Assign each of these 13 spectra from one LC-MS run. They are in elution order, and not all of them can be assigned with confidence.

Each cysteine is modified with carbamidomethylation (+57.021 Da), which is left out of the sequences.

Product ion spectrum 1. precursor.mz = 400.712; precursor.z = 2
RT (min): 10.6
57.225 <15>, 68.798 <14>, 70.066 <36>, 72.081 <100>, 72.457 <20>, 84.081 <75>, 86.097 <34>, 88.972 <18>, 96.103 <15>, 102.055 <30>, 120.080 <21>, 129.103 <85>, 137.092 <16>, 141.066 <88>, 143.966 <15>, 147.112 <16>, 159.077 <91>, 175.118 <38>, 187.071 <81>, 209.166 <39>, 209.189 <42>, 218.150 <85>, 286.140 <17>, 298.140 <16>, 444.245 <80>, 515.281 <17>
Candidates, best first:
#1 GEVAPEAK	medium, 80%
Labelled peaks:
57.225 <15> n/a, 68.798 <14> n/a, 70.066 <36> immonium P, 72.081 <100> immonium V, 72.457 <20> n/a, 84.081 <75> immonium K-17, 86.097 <34> n/a, 88.972 <18> n/a, 96.103 <15> n/a, 102.055 <30> immonium E, 120.080 <21> n/a, 129.103 <85> y1-18, 137.092 <16> n/a, 141.066 <88> n/a, 143.966 <15> n/a, 147.112 <16> y1, 159.077 <91> a2, 175.118 <38> n/a, 187.071 <81> b2, 209.166 <39> n/a, 209.189 <42> n/a, 218.150 <85> y2, 286.140 <17> b3, 298.140 <16> internal-APE, 444.245 <80> y4, 515.281 <17> y5

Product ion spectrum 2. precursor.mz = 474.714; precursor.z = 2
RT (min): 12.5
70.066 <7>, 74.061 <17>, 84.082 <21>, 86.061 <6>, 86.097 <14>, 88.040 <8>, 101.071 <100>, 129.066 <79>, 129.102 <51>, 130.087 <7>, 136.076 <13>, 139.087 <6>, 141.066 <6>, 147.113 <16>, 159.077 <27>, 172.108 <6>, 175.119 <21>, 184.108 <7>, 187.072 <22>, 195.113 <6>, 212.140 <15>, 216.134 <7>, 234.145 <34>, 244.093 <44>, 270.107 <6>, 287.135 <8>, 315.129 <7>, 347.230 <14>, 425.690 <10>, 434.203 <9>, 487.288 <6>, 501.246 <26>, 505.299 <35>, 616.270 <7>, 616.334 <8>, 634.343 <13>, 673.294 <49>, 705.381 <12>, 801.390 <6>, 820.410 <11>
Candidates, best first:
#1 M[Oxidation]KGDYYR	fairly high, 95%
Labelled peaks:
70.066 <7> n/a, 74.061 <17> n/a, 84.082 <21> immonium K-17, 86.061 <6> n/a, 86.097 <14> n/a, 88.040 <8> immonium D, 101.071 <100> n/a, 129.066 <79> n/a, 129.102 <51> n/a, 130.087 <7> n/a, 136.076 <13> immonium Y, 139.087 <6> n/a, 141.066 <6> n/a, 147.113 <16> n/a, 159.077 <27> n/a, 172.108 <6> n/a, 175.119 <21> y1, 184.108 <7> n/a, 187.072 <22> n/a, 195.113 <6> n/a, 212.140 <15> b2-64, 216.134 <7> n/a, 234.145 <34> n/a, 244.093 <44> n/a, 270.107 <6> n/a, 287.135 <8> n/a, 315.129 <7> n/a, 347.230 <14> n/a, 425.690 <10> n/a, 434.203 <9> n/a, 487.288 <6> n/a, 501.246 <26> y3, 505.299 <35> n/a, 616.270 <7> y4, 616.334 <8> n/a, 634.343 <13> n/a, 673.294 <49> y5, 705.381 <12> n/a, 801.390 <6> y6, 820.410 <11> n/a
Probably mixed in: GADAQGTLSK, 2+, precursor 474.24. Ions: b2 129.07, y1 147.11, y2 234.15, b3 244.09, b4 315.13, y3 347.23, y5 505.30

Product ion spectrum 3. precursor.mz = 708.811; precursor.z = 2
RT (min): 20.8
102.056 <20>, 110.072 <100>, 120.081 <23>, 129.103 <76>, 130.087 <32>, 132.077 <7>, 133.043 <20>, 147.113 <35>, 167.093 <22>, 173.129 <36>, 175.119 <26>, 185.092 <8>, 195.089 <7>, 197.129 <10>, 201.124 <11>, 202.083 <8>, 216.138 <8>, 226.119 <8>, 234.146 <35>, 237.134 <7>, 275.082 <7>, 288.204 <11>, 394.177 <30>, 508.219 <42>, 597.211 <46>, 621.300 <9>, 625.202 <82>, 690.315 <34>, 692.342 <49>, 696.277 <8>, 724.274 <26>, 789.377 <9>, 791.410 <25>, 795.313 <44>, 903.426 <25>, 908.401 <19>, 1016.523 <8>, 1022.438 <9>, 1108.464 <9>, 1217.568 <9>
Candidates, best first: none found

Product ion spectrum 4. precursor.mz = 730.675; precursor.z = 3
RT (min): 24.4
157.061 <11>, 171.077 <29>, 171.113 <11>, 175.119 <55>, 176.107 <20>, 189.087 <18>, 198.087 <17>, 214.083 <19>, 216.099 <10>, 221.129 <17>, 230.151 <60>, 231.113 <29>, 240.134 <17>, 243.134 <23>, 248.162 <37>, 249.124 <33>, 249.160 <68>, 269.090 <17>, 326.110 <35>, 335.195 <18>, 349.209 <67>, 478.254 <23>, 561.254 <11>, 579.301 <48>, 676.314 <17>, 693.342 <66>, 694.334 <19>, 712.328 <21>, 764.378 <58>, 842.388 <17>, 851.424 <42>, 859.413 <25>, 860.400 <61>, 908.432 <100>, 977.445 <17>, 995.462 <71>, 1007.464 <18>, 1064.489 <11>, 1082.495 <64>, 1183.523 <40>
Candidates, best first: unknown
Part of the spectrum fits: TKSENGLEFTSSGSANTETTK, 3+, precursor 730.35. Ions: b2 230.15, y2 248.16, y3 349.21, y4 478.25, y5 579.30, y6 693.34, y7 764.38, b8 859.41, y9 908.43, y10 995.46, y11 1082.50

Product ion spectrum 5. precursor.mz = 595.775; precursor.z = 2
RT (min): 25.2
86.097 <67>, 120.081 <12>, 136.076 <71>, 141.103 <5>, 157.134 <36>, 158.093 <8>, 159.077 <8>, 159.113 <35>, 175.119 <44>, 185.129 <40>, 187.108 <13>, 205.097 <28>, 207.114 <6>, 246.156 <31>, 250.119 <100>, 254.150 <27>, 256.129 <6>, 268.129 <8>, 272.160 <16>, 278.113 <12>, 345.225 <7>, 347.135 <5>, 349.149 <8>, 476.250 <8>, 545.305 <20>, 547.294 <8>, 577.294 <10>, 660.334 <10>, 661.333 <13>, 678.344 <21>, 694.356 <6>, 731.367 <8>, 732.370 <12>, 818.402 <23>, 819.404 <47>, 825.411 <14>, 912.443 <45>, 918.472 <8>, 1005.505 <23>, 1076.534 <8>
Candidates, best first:
#1 FSHSVQNSER	medium, 70%
Labelled peaks:
86.097 <67> n/a, 120.081 <12> immonium F, 136.076 <71> n/a, 141.103 <5> n/a, 157.134 <36> n/a, 158.093 <8> y1-17, 159.077 <8> n/a, 159.113 <35> n/a, 175.119 <44> y1, 185.129 <40> n/a, 187.108 <13> n/a, 205.097 <28> n/a, 207.114 <6> a2, 246.156 <31> n/a, 250.119 <100> n/a, 254.150 <27> n/a, 256.129 <6> n/a, 268.129 <8> n/a, 272.160 <16> n/a, 278.113 <12> n/a, 345.225 <7> n/a, 347.135 <5> n/a, 349.149 <8> n/a, 476.250 <8> n/a, 545.305 <20> n/a, 547.294 <8> n/a, 577.294 <10> n/a, 660.334 <10> n/a, 661.333 <13> n/a, 678.344 <21> n/a, 694.356 <6> n/a, 731.367 <8> n/a, 732.370 <12> y6, 818.402 <23> n/a, 819.404 <47> y7, 825.411 <14> n/a, 912.443 <45> n/a, 918.472 <8> n/a, 1005.505 <23> n/a, 1076.534 <8> n/a
Probably mixed in: LASVSADAEVAR, 2+, precursor 594.82. Ions: b2 185.13, y2 246.16, b3 272.16, y3 345.23, y5 545.31, y6 660.33, y7 731.37, y8 818.40

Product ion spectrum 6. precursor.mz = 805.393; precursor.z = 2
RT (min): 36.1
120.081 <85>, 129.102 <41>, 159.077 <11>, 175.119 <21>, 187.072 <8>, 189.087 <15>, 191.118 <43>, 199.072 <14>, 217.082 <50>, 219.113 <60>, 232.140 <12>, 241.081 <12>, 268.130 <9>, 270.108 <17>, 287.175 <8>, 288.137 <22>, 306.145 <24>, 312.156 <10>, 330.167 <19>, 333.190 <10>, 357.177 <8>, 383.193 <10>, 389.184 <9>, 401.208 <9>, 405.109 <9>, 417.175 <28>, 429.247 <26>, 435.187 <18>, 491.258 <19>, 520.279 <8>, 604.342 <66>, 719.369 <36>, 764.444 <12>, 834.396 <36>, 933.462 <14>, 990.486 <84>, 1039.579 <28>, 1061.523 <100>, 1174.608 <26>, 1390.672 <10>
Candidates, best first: no reliable match
Part of the spectrum fits: FASEIAGVDDLGTTGR, 2+, precursor 804.90. Ions: y1 175.12, b2 219.11, y2 232.14, b3 306.15, y3 333.19, b4 435.19, y5 491.26, y6 604.34, y7 719.37, y8 834.40, y9 933.46, y10 990.49, y11 1061.52, y12 1174.61, y14 1390.67

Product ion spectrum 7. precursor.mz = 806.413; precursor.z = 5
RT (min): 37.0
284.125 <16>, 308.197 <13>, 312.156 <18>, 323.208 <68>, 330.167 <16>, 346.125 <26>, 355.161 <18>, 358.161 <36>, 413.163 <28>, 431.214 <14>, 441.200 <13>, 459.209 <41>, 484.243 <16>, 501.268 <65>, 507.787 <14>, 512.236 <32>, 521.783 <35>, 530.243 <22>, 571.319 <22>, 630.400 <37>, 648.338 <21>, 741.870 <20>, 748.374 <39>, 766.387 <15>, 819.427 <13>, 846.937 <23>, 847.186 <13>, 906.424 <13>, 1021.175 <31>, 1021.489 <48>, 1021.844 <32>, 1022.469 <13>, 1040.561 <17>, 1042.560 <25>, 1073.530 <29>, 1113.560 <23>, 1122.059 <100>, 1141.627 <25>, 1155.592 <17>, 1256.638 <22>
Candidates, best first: unassigned

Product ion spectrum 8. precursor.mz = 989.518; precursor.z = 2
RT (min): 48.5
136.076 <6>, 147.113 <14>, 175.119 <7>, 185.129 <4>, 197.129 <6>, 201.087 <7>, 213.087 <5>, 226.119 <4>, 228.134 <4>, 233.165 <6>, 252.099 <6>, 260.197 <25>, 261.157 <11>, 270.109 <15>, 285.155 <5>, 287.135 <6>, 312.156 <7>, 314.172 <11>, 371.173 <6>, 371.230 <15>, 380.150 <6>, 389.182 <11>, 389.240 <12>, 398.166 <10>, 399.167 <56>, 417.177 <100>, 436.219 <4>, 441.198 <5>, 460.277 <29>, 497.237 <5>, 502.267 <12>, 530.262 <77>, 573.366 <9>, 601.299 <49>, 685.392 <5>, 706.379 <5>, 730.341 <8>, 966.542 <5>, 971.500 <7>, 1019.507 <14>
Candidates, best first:
#1 GAVGLSDVM[Oxidation]IPESPEAYVK	low, 60%
Labelled peaks:
136.076 <6> immonium Y, 147.113 <14> y1, 175.119 <7> n/a, 185.129 <4> n/a, 197.129 <6> n/a, 201.087 <7> n/a, 213.087 <5> n/a, 226.119 <4> n/a, 228.134 <4> b3, 233.165 <6> n/a, 252.099 <6> n/a, 260.197 <25> n/a, 261.157 <11> n/a, 270.109 <15> n/a, 285.155 <5> b4, 287.135 <6> n/a, 312.156 <7> n/a, 314.172 <11> n/a, 371.173 <6> n/a, 371.230 <15> n/a, 380.150 <6> n/a, 389.182 <11> n/a, 389.240 <12> n/a, 398.166 <10> n/a, 399.167 <56> n/a, 417.177 <100> n/a, 436.219 <4> n/a, 441.198 <5> n/a, 460.277 <29> n/a, 497.237 <5> n/a, 502.267 <12> n/a, 530.262 <77> n/a, 573.366 <9> n/a, 601.299 <49> n/a, 685.392 <5> n/a, 706.379 <5> y6, 730.341 <8> n/a, 966.542 <5> n/a, 971.500 <7> n/a, 1019.507 <14> y9

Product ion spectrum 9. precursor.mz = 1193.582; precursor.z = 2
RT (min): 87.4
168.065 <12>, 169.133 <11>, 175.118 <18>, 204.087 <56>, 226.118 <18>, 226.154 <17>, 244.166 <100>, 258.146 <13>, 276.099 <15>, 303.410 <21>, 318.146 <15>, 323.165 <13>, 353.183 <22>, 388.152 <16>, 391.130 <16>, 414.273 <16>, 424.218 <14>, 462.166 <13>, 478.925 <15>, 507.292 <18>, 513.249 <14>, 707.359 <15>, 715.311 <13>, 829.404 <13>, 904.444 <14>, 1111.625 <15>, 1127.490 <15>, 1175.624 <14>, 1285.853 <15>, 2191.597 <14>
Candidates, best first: no confident match

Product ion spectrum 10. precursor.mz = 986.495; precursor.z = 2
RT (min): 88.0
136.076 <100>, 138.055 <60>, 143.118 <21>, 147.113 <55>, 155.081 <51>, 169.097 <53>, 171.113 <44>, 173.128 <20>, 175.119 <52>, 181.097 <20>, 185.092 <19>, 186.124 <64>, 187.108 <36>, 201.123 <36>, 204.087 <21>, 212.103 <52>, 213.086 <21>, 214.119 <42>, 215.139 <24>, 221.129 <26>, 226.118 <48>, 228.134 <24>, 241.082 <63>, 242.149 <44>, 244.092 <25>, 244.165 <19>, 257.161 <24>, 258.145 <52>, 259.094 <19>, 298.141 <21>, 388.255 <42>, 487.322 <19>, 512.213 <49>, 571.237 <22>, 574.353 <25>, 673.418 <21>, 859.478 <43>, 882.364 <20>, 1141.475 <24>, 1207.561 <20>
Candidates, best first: unassigned

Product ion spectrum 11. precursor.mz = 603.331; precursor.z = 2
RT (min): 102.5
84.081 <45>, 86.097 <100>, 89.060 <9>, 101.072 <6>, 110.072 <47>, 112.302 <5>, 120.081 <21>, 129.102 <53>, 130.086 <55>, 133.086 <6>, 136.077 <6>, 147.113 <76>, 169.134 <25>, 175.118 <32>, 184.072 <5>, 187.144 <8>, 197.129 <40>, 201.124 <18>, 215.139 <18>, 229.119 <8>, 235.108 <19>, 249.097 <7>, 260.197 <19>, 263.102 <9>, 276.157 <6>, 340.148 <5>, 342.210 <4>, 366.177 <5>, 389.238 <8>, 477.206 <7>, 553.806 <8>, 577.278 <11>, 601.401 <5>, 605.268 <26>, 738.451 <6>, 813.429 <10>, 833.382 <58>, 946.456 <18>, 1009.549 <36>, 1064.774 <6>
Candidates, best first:
#1 [Gln->pyro-Glu]-QLDQHLDLLK	fairly high, 90%
Labelled peaks:
84.081 <45> immonium K-17, 86.097 <100> immonium L/I, 89.060 <9> n/a, 101.072 <6> immonium Q, 110.072 <47> immonium H, 112.302 <5> n/a, 120.081 <21> n/a, 129.102 <53> y1-18, 130.086 <55> y1-17, 133.086 <6> n/a, 136.077 <6> n/a, 147.113 <76> y1, 169.134 <25> n/a, 175.118 <32> n/a, 184.072 <5> n/a, 187.144 <8> n/a, 197.129 <40> a2, 201.124 <18> internal-LD-28, 215.139 <18> n/a, 229.119 <8> internal-LD, 235.108 <19> n/a, 249.097 <7> n/a, 260.197 <19> y2, 263.102 <9> n/a, 276.157 <6> n/a, 340.148 <5> b3, 342.210 <4> n/a, 366.177 <5> internal-HLD, 389.238 <8> n/a, 477.206 <7> n/a, 553.806 <8> n/a, 577.278 <11> a5, 601.401 <5> n/a, 605.268 <26> b5, 738.451 <6> y6, 813.429 <10> n/a, 833.382 <58> b7, 946.456 <18> b8, 1009.549 <36> n/a, 1064.774 <6> n/a

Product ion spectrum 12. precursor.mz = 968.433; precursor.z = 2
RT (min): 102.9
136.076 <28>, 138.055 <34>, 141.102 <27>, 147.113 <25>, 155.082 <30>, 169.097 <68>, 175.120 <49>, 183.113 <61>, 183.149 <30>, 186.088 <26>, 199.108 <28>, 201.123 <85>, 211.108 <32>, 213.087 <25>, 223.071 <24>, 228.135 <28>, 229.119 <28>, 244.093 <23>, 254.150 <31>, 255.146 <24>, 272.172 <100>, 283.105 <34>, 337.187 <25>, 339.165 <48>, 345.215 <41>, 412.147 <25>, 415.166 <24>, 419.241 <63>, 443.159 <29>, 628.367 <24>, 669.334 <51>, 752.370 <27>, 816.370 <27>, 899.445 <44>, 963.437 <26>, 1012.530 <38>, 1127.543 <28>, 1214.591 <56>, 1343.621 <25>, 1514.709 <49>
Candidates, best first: no confident match

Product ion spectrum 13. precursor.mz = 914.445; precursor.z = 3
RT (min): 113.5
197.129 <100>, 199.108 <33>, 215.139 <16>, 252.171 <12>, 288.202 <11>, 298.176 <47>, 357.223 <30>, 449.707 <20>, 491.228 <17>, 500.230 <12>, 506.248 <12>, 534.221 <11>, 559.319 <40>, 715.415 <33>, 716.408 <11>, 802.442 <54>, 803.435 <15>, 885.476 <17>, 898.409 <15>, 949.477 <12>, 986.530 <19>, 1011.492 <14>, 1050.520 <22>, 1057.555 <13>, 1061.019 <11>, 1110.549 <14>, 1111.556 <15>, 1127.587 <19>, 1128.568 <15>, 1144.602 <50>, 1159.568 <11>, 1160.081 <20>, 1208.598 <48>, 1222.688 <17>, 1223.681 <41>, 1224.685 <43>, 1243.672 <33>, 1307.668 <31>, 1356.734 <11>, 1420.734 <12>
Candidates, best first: no confident match

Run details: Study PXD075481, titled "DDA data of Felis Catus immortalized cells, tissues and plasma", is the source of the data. The sample was prepared from Felis catus. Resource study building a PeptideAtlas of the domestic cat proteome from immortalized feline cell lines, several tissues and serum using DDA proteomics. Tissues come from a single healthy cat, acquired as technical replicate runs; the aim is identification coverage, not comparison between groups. Conditions of this sample: material: brain tissue; health: healthy. For digestion, trypsin was used. The mass spectrometer used was Q Exactive HF, with HCD as the fragmentation method.